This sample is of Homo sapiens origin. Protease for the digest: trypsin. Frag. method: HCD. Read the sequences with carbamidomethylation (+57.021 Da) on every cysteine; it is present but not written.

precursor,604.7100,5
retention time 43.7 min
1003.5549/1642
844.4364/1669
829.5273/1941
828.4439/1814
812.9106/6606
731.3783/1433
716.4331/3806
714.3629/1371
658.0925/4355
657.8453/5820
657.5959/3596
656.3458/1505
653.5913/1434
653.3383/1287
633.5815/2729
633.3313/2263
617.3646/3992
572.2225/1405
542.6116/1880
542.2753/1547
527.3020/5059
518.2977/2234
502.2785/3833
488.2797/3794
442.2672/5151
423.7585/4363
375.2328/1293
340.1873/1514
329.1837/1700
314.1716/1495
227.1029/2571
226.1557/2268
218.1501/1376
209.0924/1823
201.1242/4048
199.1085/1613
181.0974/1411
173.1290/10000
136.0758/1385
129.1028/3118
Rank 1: SLQPPELIGAM[Oxidation]LEPTDEEPKEEKPPTK - 90%
PTMs: oxidation on M11
Molecular formula: C132H215N31O47S
Error: +1.0 ppm
Bond coverage: 7 of 26
Taxon: Homo sapiens
Measured neutral mass: 3018.514 Da
Stretches of unproven order: S1-L2, P4-E13, P14-D16, P19-K20, E21-K23, P24-K27
Interpreted peaks: y1-H2O (129.1028), a2 (173.1290), b2 (201.1242), b3 (329.1837), internal PEL (340.1873), y4 (442.2672), y9-H2O^2+ (518.2977), y9^2+ (527.3020), y14^3+ (542.2753), y14^3+ isotope (542.6116), internal PTDEE (572.2225), y11^2+ (656.3458), y14^2+ (812.9106), y7 (828.4439)